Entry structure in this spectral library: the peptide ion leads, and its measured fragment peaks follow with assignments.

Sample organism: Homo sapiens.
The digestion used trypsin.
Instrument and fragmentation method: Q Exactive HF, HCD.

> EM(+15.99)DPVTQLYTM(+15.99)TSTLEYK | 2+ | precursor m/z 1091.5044
110.072 33
120.081 34
129.103 44 y1-H2O
136.077 37 immonium Y
147.113 44 y1
169.134 64
171.113 33
175.120 53
197.129 33
199.181 56
201.124 36
227.176 36
259.075 38 b2-H2O
261.158 32
277.085 30 b2
286.141 67
299.684 84
310.176 46 y2
312.156 28 DPV internal
374.102 57 b3-H2O
392.113 47 b3
399.230 100
400.227 56
471.155 54 b4-H2O
479.261 56
480.267 61
482.273 26
512.310 74
542.231 60
570.221 44 b5-H2O
579.339 47
611.377 27
612.381 55
617.306 27
623.255 28
653.357 30 y5
743.351 41
760.452 27
846.902 32
879.404 27
910.880 30
911.386 52
912.406 35 b8-H2O
928.427 42
1025.507 35 y9-CH4SO
1089.503 52 y9
1101.466 37
1188.584 37 y10-CH4SO
1199.106 27
1199.586 29
1240.545 26
1252.563 60 y10
1253.595 26
1264.517 38
1265.548 45
1301.669 45 y11-CH4SO
1316.716 29
1357.633 35
1365.661 53 y11
1437.544 29
1493.681 26
1530.793 31
1538.631 27
1594.765 36 y13
Reliability: secure

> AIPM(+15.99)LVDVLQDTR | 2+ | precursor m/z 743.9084
101.071 22 immonium Q
102.056 28
110.072 42
120.081 100
129.103 43
130.065 29
130.087 16
136.076 99
147.113 31
157.097 12
157.134 32 a2
159.092 20
169.134 16
171.114 12
173.129 14
175.120 44 y1
181.098 18
183.150 13
185.093 13
185.129 11 b2
185.165 15
187.145 11
189.106 17
197.130 23
199.108 11
199.181 36
201.124 40
211.145 14
215.140 17
226.120 11
227.177 67
229.119 21
233.166 13
243.133 11
245.097 44
261.158 14
276.134 13
276.167 45 y2
278.099 47
288.203 11
300.118 65
306.093 23
326.172 15
358.179 27 IPM(+15.99) internal
371.154 30
374.246 40
435.137 25
457.247 12 PM(+15.99)LV internal
518.224 36
572.281 11
619.845 26 y11-CH4SO 2+
628.343 37
632.333 14 y5
651.842 99 y11 2+
679.395 11
731.396 21
791.395 26
846.434 52 y7
938.452 30
945.505 36 y8
1027.491 12
1051.518 16
1058.589 48 y9
1180.572 16
Reliability: secure

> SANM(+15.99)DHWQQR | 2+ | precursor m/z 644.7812
110.072 8 immonium H
112.088 4 immonium R-NH3
129.103 7
131.083 7 a2
147.114 6
158.093 3 y1-NH3
159.078 5 b2
175.120 21 y1
189.088 8
204.136 5
217.084 6
225.100 4
227.104 4
260.200 5
273.123 5 b3
286.153 3 y2-NH3
303.180 6 y2
328.117 3 b6-NH3 2+
340.190 3
341.196 4
353.185 4
370.211 3
377.695 7 y5 2+
385.174 4
388.259 5
431.238 12 y3
476.727 3 y7-CH4SO 2+
486.295 17
498.264 4
508.726 3 y7 2+
516.726 4
521.996 5
525.238 6
529.220 4
529.312 100
533.745 13 y8-CH4SO 2+
534.257 3
557.237 5 y8-NH3 2+
565.743 8 y8 2+
566.254 4
569.269 3 y9-CH4SO 2+
569.771 4 y9-CH4SO 2+ 13C
574.753 4
580.253 3
601.265 4 y9 2+
603.784 5
604.268 11
612.782 52 precursor-CH4SO 2+
612.888 3
617.319 25 y4
626.366 14
627.334 22
628.319 3
635.784 5 precursor-H2O 2+
636.265 9 precursor-NH3 2+
672.244 4 b6
713.366 10
754.378 17 y5
812.434 4
869.403 14 y6
899.469 3
952.447 4 y7-CH4SO
1066.495 3
1071.526 5
Reliability: secure